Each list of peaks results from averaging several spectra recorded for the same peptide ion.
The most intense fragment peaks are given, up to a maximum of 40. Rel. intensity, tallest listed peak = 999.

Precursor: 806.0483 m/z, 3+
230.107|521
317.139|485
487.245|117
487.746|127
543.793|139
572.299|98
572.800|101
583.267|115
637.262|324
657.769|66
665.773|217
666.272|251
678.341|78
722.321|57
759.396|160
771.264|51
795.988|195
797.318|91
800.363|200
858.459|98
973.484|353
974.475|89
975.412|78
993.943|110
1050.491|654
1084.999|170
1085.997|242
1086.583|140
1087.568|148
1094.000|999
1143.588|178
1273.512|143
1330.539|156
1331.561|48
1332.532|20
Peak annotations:
230.107: y2
317.139: y3
487.245: b9++
487.746: b9++ isotope
543.793: b10++
572.299: b11++
572.800: b11++ isotope
583.267: PAAEVD internal
637.262: y11++
665.773: y12++
666.272: y12++ isotope
678.341: b13++
722.321: y13++
759.396: b7
800.363: prec-NH3+++
858.459: b8
973.484: b9
974.475: b9 isotope
993.943: b18++
1050.491: b19++
1084.999: b20-H2O++
1086.583: b10
1094.000: b20++
1143.588: b11
1273.512: y11
1330.539: y12
1331.561: y12 isotope
Rank 1: VYKPAAEVDLGPDSDEHYISPN
Estimated confidence: 0.90
Other possibilities: n/a
Molecular formula: C107H158N26O38

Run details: Taxon: Zea mays. The fragmentation method was CID.